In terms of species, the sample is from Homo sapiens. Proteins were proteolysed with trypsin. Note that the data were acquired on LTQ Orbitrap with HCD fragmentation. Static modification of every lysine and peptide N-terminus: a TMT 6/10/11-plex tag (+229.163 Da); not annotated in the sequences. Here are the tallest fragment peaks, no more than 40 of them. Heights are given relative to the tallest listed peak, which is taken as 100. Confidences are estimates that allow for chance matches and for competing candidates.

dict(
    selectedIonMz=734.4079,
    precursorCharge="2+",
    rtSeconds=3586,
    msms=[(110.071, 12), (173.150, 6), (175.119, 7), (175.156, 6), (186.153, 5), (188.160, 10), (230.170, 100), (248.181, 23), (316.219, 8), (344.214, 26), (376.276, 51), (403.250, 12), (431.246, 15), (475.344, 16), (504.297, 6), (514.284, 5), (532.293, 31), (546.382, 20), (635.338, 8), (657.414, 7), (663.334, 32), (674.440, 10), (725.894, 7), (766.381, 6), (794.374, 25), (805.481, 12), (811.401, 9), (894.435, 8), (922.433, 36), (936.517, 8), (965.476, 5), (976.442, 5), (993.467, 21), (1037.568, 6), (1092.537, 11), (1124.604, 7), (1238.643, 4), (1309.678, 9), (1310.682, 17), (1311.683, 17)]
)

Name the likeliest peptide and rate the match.
NSTMMQAVK
Confidence: very high, 99%

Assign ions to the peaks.
230.170 [tag ion] | 316.219 [a1] | 344.214 [b1] | 376.276 [y1] | 431.246 [b2] | 475.344 [y2] | 504.297 [a3] | 514.284 [b3-H2O] | 532.293 [b3] | 546.382 [y3] | 635.338 [a4] | 657.414 [y4-NH3] | 663.334 [b4] | 674.440 [y4] | 725.894 [parent-NH3^2+] | 766.381 [a5] | 794.374 [b5] | 805.481 [y5] | 894.435 [a6] | 922.433 [b6] | 936.517 [y6] | 965.476 [a7] | 976.442 [b7-NH3] | 993.467 [b7] | 1037.568 [y7] | 1092.537 [b8] | 1124.604 [y8]

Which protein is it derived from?
mRNA-decapping enzyme 1A (DCP1A, Q9NPI6), residues 338 to 346.

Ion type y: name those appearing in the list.
y1, y2, y3, y4, y5, y6, y7 and y8.